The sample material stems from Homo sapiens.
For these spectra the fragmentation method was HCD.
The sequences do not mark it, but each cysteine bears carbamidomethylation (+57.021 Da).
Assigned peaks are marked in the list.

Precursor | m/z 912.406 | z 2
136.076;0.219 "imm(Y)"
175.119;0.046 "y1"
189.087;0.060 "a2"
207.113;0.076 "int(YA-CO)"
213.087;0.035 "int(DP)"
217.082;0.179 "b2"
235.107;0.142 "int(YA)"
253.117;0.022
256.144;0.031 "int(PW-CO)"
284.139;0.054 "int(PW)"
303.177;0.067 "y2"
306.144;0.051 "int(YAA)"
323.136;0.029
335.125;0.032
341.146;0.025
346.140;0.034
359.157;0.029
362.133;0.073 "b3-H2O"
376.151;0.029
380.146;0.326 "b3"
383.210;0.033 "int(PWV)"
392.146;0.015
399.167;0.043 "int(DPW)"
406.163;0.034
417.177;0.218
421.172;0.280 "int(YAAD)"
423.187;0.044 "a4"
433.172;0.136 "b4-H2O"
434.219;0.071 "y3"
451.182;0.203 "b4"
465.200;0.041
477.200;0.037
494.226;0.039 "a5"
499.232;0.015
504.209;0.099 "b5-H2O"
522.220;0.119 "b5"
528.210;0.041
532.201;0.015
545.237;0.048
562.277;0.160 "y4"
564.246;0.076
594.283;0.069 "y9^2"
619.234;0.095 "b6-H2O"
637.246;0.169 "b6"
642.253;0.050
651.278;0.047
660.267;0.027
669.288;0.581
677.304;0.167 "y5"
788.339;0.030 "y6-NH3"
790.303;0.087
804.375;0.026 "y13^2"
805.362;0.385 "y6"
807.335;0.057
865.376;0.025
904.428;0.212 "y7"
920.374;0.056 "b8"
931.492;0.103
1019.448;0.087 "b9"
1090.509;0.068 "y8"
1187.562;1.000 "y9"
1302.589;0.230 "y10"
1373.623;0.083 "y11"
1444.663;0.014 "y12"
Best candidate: SEYAADPWVQDQMQR
Certainty: very strong
Explained intensity: 75%
Protein match: NudC domain-containing protein 2 (NUDCD2, Q8WVJ2)
Observed mass: 1822.797 Da
Stretches of unproven order: S1-E2